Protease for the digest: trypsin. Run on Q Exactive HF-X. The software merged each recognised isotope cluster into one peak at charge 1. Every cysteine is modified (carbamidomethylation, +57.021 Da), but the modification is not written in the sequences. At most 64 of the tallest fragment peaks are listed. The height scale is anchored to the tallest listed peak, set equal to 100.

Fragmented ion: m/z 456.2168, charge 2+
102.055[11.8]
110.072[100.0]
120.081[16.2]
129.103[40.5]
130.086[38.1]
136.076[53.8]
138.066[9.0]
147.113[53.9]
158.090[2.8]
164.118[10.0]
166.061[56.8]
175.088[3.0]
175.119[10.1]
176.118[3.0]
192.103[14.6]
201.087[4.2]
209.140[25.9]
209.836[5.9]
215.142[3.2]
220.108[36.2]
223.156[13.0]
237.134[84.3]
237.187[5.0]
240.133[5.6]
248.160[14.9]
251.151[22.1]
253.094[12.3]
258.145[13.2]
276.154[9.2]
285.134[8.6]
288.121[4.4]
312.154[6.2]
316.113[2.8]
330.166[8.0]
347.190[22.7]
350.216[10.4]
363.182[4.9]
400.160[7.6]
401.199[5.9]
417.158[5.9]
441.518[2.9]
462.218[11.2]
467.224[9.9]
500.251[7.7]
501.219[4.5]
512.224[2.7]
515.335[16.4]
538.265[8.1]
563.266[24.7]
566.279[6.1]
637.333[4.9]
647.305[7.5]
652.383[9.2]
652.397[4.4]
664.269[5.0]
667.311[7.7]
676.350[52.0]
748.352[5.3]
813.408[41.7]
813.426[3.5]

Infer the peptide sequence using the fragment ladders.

The precursor ion at m/z 456.2168 carries charge 2+, so its neutral mass is 910.419 Da.

y series from the C-terminal end, starting value H2O + H+ (19.018):
y1 147.113: +128.095 = K
y2 248.160: +101.047 = T
y3 363.182: +115.022 = D
y4 500.251: +137.069 = H
y5 647.305: +147.054 = F
y6 748.352: +101.047 = T
Gap between the last y ion and the whole peptide (MH+): 163.07 = Y

It matches YTFHDTK, which is 910.418 Da by calculation.

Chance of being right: 0.99
Fragment ions: 147.11 [y1]; 248.16 [y2]; 363.18 [y3]; 500.25 [y4]; 647.31 [y5]; 748.35 [y6]; 664.27 [b5]; 129.10 [y1-H2O]; 130.09 [y1-NH3]; 400.16 [FHD internal]; 110.07 [imm(H)]; 120.08 [imm(F)]; 136.08 [imm(Y)]